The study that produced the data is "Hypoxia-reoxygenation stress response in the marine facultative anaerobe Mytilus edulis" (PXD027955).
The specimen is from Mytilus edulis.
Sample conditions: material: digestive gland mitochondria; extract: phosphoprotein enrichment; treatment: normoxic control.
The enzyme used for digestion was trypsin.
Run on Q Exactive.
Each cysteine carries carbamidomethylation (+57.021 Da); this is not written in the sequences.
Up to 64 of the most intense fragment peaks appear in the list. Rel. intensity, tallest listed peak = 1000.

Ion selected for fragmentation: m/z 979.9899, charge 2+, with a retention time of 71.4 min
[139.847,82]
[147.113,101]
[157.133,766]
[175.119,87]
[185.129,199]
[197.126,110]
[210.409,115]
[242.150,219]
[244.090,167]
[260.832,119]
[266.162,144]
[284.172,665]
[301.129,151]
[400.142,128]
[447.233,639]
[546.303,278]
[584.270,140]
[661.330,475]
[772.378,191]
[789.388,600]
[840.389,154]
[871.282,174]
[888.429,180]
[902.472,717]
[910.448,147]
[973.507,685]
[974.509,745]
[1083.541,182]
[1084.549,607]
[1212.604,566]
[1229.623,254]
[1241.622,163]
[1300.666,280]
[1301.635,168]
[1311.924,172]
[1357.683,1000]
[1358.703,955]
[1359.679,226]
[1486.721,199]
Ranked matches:
1. AIGSGSEGAQQALQDVYHK 90%
Modified residues: none
Formula: C83H131N25O30
Monoisotopic mass: 1957.9494 Da
Error: +8.1 ppm
Matched intensity: 75%
Bond coverage: 14 of 18
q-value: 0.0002
Species: Mytilus edulis
Precursor neutral mass: 1957.965 Da
Order not fixed by the main ion series: A1-I2, S4-S6
What each peak is: 147.113: y1 +K; 284.172: y2 +H; 447.233: y3 +Y; 546.303: y4 +V; 661.330: y5 +D; 789.388: y6 +Q; 902.472: y7 +L; 973.507: y8 +A; 1229.623: y10 +QQ; 1300.666: y11 +A; 1357.683: y12 +G; 1486.721: y13 +E; 185.129: b2 +AI; 242.150: b3 +G; 266.162: y2-H2O; 1084.549: y9-NH3; 1212.604: y10-NH3; 584.270: b7-H2O; 840.389: b10-H2O; 157.133: a2; 244.090: internal QD; 301.129: internal YH; 974.509: y8 isotope